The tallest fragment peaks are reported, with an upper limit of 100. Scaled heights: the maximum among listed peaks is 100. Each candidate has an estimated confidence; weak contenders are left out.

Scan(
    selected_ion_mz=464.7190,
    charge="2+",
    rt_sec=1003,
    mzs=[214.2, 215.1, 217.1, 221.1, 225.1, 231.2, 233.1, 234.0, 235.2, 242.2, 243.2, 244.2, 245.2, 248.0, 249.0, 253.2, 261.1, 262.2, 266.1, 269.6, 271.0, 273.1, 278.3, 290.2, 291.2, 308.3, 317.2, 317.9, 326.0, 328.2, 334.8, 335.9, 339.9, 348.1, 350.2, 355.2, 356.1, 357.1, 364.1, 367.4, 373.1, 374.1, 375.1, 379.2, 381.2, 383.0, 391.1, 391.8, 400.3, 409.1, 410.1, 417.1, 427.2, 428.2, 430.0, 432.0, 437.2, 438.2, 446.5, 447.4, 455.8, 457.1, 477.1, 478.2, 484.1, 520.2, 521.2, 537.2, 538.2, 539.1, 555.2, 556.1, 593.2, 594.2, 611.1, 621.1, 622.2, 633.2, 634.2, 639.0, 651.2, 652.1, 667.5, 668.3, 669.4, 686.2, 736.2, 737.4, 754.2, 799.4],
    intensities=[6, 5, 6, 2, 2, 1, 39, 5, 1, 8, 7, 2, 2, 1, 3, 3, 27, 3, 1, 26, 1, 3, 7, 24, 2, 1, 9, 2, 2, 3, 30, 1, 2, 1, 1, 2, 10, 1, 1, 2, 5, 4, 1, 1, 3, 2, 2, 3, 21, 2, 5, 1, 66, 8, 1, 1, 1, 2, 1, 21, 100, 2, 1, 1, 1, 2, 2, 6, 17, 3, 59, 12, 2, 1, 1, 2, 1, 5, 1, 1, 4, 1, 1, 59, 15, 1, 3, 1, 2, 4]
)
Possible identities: {"EMLQHDR": 0.99}
Molecular formula: C37H61N13O13S
Precursor error: +0.2 ppm
Intensity explained: 71%
Cleavages seen: 5 of 6
Protein's organism: Bacillus subtilis
Labelled peaks:
parent-H2O++: 455.8
y3: 427.2
y5: 668.3
y4: 555.2
a2: 233.1
y5++: 334.8
b2: 261.1
y2: 290.2
y6++: 400.3
y4-NH3: 538.2
y5 isotope: 669.4
y4 isotope: 556.1
b3-H2O: 356.1
y3 isotope: 428.2
y4-H2O: 537.2
y3-NH3: 410.1
y6: 799.4
y4-NH3 isotope: 539.1
y2-NH3: 273.1
b6-H2O: 736.2
b3-H2O isotope: 357.1

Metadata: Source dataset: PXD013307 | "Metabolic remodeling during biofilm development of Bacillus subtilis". The sample material stems from Bacillus subtilis subsp. subtilis NCIB 3610 = ATCC 6051 = DSM 10. Time-resolved study of metabolic remodeling during pellicle biofilm development in Bacillus subtilis, combining metabolomics, transcriptomics and proteomics. Biofilm cells were sampled at time points from 8 to 32 hours of growth; these runs are proteomic analyses of late biofilm time points. Recorded for this sample: strain: NCIB 3610; material: pellicle biofilm cells; time: 28 h. The proteins underwent trypsin digestion. Fragmentation: HCD. Fragment m/z values are accurate only to about 0.5.